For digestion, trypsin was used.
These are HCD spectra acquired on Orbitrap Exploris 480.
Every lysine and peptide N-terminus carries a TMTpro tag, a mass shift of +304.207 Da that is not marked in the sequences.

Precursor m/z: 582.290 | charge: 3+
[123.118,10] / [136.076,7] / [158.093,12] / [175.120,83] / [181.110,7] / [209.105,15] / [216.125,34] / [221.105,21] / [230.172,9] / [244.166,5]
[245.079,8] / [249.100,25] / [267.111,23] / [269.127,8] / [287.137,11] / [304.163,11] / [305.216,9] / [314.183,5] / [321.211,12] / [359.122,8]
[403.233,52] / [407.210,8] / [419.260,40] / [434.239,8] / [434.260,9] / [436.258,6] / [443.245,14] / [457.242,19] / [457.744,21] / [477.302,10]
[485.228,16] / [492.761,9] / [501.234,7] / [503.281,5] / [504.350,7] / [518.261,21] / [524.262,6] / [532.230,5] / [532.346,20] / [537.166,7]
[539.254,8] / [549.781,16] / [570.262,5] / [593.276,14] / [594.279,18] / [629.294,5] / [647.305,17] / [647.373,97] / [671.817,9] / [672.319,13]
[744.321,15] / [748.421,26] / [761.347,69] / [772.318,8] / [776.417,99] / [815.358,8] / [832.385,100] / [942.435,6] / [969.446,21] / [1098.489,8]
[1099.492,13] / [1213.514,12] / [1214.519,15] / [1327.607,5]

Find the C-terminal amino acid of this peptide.
Arginine (R)

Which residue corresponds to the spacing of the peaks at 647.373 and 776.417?
Spacing 129.044 -> glutamate (E), residue mass 129.043.

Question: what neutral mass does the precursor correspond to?
From (m/z − 1.00728) × 3 we get 1743.848 Da.

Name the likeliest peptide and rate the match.
#1 NIDEHANEDVER (prob. 99%)

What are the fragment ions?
{"158.093": "y1-NH3", "175.120": "y1", "181.110": "internal-HA-CO", "209.105": "internal-HA", "245.079": "internal-DE", "249.100": "internal-EH-H2O", "267.111": "internal-EH", "287.137": "y2-NH3", "304.163": "y2", "305.216": "tag ion", "359.122": "internal-NED", "403.233": "y3", "419.260": "b1", "457.242": "b5++", "457.744": "b5++ 13C", "485.228": "y8++", "492.761": "b6++", "501.234": "y4-NH3", "504.350": "a2", "518.261": "y4", "532.346": "b2", "549.781": "b7++", "629.294": "y5-H2O", "647.305": "y5", "647.373": "b3", "671.817": "b9++", "672.319": "b9++ 13C", "744.321": "y6-NH3", "748.421": "a4", "761.347": "y6", "776.417": "b4", "815.358": "y7-NH3", "832.385": "y7", "969.446": "y8", "1098.489": "y9", "1213.514": "y10", "1214.519": "y10 13C"}

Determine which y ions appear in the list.
y1, y2, y3, y4, y5, y6, y7, y8, y9 and y10.

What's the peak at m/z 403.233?
m/z 403.233 corresponds to y3, i.e. the last 3 residues (VER), charge 1+.

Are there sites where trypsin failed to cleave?
Zero missed sites.